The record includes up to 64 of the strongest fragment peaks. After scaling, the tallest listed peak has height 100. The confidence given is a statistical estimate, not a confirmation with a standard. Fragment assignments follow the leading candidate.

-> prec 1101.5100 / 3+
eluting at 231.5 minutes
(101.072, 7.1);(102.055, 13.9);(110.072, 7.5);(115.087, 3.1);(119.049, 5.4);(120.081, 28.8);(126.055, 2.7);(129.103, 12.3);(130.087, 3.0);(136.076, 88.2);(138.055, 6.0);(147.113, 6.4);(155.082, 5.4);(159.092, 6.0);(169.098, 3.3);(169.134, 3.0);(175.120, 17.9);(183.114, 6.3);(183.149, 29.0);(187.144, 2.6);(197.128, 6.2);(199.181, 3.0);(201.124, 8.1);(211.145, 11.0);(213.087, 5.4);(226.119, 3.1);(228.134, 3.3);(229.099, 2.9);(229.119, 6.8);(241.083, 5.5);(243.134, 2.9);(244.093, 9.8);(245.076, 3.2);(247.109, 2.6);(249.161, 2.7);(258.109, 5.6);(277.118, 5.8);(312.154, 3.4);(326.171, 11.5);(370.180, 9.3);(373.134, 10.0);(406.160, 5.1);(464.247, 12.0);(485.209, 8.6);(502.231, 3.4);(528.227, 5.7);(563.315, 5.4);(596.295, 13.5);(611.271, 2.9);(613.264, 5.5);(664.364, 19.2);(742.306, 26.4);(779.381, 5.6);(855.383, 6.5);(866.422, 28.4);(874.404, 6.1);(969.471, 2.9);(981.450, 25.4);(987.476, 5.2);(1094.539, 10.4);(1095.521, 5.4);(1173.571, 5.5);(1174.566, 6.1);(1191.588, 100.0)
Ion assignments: 101.072 (immonium Q), 102.055 (immonium E), 120.081 (immonium F), 136.076 (immonium Y), 175.120 (y(1)+), 183.114 (LS-H2O internal), 183.149 (IP-CO internal), 201.124 (LS internal), 211.145 (IP internal), 229.119 (ID internal), 243.134 (EL internal), 244.093 (DQ internal), 258.109 (QE internal), 277.118 (FE internal), 326.171 (PLD internal), 373.134 (DQE internal), 406.160 (FEE internal), 464.247 (y(4)+), 563.315 (y(5)+), 596.295 (y(11)++), 664.364 (y(6)+), 779.381 (y(7)+), 866.422 (y(8)+), 981.450 (y(9)+), 1094.539 (y(10)+), 1095.521 (prec-H2O+++), 1173.571 (y(11)-H2O+), 1174.566 (y(11)-NH3+), 1191.588 (y(11)+)
Rank 1: [Acetyl]-C[Carbamidomethyl]LIDQELLSMANFEEYIPLDSDTVSTTR
Match probability: 0.90
Chemical formula: C142H224N34O52S2
Monoisotopic mass: 3301.5370 Da
Mass error: -8.7 ppm
Share of listed intensity explained: 73%
Cleavages seen: 9 of 27

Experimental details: Taxon: Homo sapiens. Recorded for this sample: strain: ZR-75-1; material: cultured breast cancer cells; health: breast carcinoma cell line; method: label-free LC-MS/MS, Q Exactive. Proteins were subjected to digestion with trypsin. The fragments were produced by HCD.